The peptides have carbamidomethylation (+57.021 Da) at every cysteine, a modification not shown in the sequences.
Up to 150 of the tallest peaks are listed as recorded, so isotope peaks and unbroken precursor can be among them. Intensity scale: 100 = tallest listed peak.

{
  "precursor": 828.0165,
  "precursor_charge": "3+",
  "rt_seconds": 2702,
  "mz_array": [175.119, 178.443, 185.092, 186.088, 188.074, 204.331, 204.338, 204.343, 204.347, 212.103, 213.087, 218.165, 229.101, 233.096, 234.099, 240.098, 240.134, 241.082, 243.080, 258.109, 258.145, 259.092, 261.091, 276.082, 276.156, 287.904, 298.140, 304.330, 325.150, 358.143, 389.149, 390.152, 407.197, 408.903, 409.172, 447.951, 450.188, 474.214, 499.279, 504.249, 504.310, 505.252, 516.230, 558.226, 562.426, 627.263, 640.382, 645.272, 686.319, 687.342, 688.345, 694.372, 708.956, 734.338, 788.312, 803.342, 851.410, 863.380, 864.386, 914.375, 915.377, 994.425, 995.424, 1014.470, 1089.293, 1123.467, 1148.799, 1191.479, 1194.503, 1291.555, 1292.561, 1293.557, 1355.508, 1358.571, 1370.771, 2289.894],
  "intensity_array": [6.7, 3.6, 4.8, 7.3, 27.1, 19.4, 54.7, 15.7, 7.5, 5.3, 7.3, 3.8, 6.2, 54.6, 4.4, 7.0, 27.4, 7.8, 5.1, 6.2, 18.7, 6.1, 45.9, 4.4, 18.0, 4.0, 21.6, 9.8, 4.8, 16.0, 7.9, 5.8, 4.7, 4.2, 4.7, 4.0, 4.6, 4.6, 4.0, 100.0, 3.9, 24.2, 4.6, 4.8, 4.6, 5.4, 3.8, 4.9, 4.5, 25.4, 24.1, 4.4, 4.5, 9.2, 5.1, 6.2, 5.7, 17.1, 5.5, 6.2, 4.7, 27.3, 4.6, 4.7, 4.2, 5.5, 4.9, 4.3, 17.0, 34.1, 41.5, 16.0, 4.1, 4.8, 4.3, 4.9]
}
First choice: MEQGTEEEKEPAEMETEPMEK
Probability correct: 99%
Molecular formula: C100H160N24O43S3
Intensity explained: 59%
Precursor neutral mass: 2481.028 Da
Residues the ladder does not order: M1-E2, G4-E10, T16-E17, E20-K21
Peak assignments:
- y4+, 504.25
- a2+, 233.10
- b2+, 261.09
- y11+ iso1, 1292.56
- y11+, 1291.56
- y8+, 994.43
- y4+ iso1, 505.25
- int EPA, 298.14
- y2-H2O+, 258.15
- y2+, 276.16
- y7+, 863.38
- y10+, 1194.50
- y11+ iso2, 1293.56
- int EPM, 358.14
- y6+, 734.34
- b3+, 389.15
- int EE-H2O, 241.08
- int QG, 186.09
- int EQ-H2O, 240.10
- int PM, 229.10
- int EQ, 258.11
- int EE, 259.09
- y9+, 1123.47
- y7+ iso1, 864.39
- b2-H2O+, 243.08
- int PAEME, 558.23
- y3+, 407.20
- int EEEK, 516.23
- y8+ iso1, 995.42
- a2+ iso1, 234.10
- b10+, 1191.48

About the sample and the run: The sample was digested using trypsin. Acquisition instrument: Q Exactive.